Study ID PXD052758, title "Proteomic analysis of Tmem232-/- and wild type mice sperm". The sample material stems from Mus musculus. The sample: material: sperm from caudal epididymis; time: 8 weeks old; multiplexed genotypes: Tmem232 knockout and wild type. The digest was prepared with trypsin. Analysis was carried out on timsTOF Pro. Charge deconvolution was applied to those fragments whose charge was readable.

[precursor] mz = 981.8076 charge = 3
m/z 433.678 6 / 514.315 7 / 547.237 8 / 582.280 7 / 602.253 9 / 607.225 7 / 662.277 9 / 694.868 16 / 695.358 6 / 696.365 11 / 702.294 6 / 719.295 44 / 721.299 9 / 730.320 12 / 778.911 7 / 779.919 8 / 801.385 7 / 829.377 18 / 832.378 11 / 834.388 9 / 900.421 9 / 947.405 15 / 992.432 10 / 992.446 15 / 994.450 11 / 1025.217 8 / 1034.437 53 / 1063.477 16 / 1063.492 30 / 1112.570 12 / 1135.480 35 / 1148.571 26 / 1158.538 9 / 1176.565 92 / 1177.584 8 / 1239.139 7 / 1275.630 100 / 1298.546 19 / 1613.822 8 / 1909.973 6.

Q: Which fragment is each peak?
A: 547.237: y4, 662.277: y5, 719.295: y6, 832.378: y7, 947.405: y8, 1034.437: y9, 1135.480: y10, 1298.546: y11, 602.253: b5, 730.320: b6, 829.377: b7, 992.446: b8, 1063.477: b9, 1176.565: b10, 1275.630: b11, 694.868: b12(2+), 1909.973: b17, 1158.538: b10-18, 778.911: b14-18(2+), 801.385: a7, 1148.571: a10

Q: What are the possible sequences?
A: YAETHQVYALVLVSAYTSDLGDENER - 0.99

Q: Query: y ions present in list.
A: y4, y5, y6, y7, y8, y9, y10 and y11.